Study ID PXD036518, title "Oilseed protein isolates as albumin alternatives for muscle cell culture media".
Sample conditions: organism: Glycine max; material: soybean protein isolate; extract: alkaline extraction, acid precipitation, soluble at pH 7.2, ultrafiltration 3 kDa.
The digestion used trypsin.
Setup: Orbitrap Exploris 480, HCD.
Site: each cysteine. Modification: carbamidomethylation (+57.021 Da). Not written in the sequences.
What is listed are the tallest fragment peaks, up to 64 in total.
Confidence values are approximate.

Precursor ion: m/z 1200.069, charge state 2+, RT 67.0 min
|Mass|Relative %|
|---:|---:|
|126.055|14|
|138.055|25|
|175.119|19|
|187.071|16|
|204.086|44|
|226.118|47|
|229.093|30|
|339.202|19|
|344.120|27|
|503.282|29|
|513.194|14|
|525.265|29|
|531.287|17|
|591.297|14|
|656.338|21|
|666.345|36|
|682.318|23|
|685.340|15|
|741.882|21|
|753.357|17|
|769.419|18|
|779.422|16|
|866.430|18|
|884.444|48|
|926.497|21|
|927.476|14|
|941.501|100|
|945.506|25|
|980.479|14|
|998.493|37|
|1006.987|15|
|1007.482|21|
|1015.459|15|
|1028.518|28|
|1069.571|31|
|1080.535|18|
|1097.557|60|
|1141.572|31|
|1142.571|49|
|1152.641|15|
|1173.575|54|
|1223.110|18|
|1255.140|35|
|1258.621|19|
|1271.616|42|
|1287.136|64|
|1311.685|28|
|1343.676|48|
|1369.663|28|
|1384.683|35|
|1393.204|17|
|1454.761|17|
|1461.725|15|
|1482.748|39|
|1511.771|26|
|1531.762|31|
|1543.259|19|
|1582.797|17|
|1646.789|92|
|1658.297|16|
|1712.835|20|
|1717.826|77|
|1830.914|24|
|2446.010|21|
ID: NNDPQLADFIESEFLYEQVK
Confidence: 0.99
Modified residues: none | Formula: C108H159N25O37 | Intensity explained: 33% | Cleavages seen: 13 of 19 | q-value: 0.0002
Explained peaks:
229.093 b2+
339.202 internal PQL
344.120 b3+
503.282 y4+
525.265 internal PQLAD
666.345 y5+
682.318 b6+
753.357 b7+
779.422 y6+
926.497 y7+
1028.518 y17++
1142.571 y9+
1271.616 y10+
1384.683 y11+
1531.762 y12+
1646.789 y13+
1717.826 y14+
1830.914 y15+